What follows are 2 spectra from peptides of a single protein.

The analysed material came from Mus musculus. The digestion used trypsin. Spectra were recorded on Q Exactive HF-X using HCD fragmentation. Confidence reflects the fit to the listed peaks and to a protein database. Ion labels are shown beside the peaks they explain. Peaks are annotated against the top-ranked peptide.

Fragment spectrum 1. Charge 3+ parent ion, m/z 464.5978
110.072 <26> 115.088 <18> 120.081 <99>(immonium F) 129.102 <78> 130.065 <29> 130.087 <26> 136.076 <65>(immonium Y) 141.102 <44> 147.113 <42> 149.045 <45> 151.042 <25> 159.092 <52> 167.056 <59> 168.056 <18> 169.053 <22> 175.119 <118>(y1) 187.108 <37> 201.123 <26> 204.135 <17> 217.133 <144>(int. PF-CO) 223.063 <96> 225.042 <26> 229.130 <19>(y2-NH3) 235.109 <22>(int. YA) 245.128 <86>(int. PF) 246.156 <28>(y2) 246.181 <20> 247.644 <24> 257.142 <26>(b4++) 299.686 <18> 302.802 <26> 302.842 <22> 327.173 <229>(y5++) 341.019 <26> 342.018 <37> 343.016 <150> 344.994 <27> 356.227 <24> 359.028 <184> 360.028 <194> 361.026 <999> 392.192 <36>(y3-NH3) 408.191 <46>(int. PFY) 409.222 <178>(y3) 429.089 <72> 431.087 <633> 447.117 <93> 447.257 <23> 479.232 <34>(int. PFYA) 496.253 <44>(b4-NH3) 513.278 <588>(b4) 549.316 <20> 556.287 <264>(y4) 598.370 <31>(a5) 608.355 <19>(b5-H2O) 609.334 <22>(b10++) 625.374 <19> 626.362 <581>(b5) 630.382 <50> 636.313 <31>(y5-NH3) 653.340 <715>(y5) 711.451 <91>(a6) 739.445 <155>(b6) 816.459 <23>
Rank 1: QRLDLLPFYAR (very high, 99%)

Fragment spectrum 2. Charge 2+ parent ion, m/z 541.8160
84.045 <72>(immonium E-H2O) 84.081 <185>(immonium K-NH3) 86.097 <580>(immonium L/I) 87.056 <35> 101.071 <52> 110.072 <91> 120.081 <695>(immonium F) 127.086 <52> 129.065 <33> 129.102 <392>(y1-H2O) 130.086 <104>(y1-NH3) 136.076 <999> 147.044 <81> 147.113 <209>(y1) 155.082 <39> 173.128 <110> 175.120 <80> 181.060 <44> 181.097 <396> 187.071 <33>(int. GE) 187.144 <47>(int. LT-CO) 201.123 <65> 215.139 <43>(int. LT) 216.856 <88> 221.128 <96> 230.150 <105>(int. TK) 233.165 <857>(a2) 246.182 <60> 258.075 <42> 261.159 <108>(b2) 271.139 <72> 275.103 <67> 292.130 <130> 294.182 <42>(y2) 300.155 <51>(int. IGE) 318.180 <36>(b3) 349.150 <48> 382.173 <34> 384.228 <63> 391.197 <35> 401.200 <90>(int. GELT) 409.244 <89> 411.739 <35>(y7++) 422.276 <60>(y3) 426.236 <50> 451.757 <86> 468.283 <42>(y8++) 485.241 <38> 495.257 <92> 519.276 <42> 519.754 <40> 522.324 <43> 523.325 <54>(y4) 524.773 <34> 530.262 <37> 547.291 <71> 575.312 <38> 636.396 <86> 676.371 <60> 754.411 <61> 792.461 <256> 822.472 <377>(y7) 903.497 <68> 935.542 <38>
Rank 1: FIGELTKFK (very high, 99%)
Probable co-eluting peptide: YQGVNLYVK, charge 2, m/z 542.29; its peaks: y2 246.182, b2 292.130, b3 349.150, y3 409.244, y4 522.324, y7 792.461

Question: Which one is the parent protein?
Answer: Regulator of nonsense transcripts 2 (Upf2, A2AT37).

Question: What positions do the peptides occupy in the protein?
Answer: QRLDLLPFYAR (612-622), FIGELTKFK (667-675).

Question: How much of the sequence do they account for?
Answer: The sequence coverage is 20 of 1269 residues, equal to 2%.